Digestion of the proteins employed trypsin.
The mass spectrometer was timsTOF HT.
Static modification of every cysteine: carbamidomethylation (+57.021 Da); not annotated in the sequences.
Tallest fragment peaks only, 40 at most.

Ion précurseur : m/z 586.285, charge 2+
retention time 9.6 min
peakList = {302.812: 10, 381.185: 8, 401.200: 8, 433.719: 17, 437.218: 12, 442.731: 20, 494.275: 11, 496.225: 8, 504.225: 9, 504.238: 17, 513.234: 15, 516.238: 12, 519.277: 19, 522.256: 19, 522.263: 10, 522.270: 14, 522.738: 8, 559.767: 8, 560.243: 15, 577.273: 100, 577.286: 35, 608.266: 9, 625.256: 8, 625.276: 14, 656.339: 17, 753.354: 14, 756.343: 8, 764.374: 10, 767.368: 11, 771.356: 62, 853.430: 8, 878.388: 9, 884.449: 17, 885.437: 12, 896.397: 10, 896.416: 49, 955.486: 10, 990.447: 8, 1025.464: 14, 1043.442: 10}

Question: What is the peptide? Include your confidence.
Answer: ESAIDHKDEK
Est. probability: 99%

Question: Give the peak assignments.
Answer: 519.277 = y4+; 656.339 = y5+; 771.356 = y6+; 884.449 = y7+; 442.731 = y7++; 955.486 = y8+; 401.200 = b4+; 516.238 = b5+; 896.416 = b8+; 1025.464 = b9+; 513.234 = b9++; 753.354 = y6-H2O+; 433.719 = y7-H2O++; 878.388 = b8-H2O+; 504.225 = b9-H2O++; 577.273 = precursor-H2O++; 437.218 = internal-AIDH; 494.275 = internal-IDHK

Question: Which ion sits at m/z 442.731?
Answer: For m/z 442.731, the assignment is y7++: the last 7 residues (IDHKDEK), charge 2+.

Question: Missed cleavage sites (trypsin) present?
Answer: 1 left uncut: after K7.

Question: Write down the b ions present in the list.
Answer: b4, b5, b8 and b9.